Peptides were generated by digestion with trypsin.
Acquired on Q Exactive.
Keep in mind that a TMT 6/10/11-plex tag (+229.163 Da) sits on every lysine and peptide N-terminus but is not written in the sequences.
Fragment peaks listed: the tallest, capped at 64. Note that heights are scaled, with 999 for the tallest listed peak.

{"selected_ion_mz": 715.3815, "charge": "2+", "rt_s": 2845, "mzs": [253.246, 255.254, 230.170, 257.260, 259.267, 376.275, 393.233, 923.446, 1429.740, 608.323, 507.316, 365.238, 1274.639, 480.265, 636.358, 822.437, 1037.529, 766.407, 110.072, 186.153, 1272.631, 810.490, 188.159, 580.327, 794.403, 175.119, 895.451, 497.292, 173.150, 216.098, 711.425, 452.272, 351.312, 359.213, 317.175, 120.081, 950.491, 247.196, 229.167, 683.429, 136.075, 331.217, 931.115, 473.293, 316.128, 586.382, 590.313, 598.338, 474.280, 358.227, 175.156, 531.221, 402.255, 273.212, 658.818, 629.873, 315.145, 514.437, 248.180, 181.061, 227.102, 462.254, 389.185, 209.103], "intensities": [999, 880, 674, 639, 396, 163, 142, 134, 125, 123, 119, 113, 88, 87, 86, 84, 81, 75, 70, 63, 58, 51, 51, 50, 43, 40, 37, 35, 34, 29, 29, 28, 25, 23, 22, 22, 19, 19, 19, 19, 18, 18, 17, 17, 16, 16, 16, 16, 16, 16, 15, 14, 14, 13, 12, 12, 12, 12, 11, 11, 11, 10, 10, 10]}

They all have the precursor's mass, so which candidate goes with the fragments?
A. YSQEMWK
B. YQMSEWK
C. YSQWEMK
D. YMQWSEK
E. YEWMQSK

YSQWEMK, listed as C. A count of matched b and y ions gives 7 for A, 3 for B, 11 for C, 3 for D and 3 for E.

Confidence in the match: confident
Assigned peaks:
136.08  imm Y
230.17  tag ion
365.24  a_1+
376.28  y_1+
393.23  b_1+
452.27  a_2+
462.25  b_2-H2O+
480.27  b_2+
507.32  y_2+
531.22  int(SQWE)
580.33  a_3+
590.31  b_3-H2O+
608.32  b_3+
636.36  y_3+
766.41  a_4+
794.40  b_4+
822.44  y_4+
895.45  a_5+
923.45  b_5+
950.49  y_5+
1037.53  y_6+